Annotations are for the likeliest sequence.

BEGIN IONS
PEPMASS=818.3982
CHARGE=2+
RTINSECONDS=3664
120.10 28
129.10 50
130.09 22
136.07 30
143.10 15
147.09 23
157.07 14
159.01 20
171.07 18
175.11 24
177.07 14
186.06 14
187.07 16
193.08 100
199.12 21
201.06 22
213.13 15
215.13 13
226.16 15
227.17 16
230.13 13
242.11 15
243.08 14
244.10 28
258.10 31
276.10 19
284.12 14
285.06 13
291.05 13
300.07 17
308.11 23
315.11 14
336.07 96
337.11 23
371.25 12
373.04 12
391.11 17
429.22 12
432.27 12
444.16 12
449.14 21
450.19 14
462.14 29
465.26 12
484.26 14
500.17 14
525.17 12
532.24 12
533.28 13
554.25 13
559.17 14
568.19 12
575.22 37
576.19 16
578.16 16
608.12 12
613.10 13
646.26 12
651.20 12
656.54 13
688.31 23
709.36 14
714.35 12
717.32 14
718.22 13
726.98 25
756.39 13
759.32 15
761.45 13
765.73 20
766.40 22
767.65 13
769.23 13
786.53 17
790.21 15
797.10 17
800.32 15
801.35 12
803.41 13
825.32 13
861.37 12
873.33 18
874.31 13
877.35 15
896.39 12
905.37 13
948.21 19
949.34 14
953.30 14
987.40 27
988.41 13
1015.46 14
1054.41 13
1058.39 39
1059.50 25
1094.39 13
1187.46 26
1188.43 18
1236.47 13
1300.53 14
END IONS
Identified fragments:
147.09 y1 +K
276.10 y2 +E
391.11 y3 +D
462.14 y4 +A
575.22 y5 +L
688.31 y6 +I
759.32 y7 +A
873.33 y8 +N
987.40 y9 +N
1058.39 y10 +A
1187.46 y11 +E
1300.53 y12 +L
336.07 b2 +[Carbamidomethyl]-YD
449.14 b3 +L
578.16 b4 +E
877.35 b7 +ANN
129.10 y1-18
258.10 y2-18
444.16 y4-18
193.08 a1
308.11 a2
136.07 imm Y
576.19 y5 M+1
988.41 y9 M+1
1059.50 y10 M+1
1188.43 y11 M+1
Peptide call: [Carbamidomethyl]-YDLEANNAILADEK [likely, 70%] or YD[Carbamidomethyl]LEANNAILADEK [unlikely, 5%]
Localization is not certain.
Neutral mass: 1634.782 Da

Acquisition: The analysed material came from Exaiptasia diaphana. The study asks how the identity of the dinoflagellate symbiont (native Breviolum minutum versus non-native Symbiodinium microadriaticum or Durusdinium trenchii) shapes the host proteome and metabolome response of the anemone Aiptasia to heat stress. Inoculated anemones were kept at control temperature or ramped to 32 °C, with 5 replicate jars per symbiont and temperature, and the host fraction was analysed. The enzyme used for digestion was trypsin. Fragmentation by HCD; spectra measured on Orbitrap Fusion Lumos. Expect fragment mass errors of up to 0.5 m/z.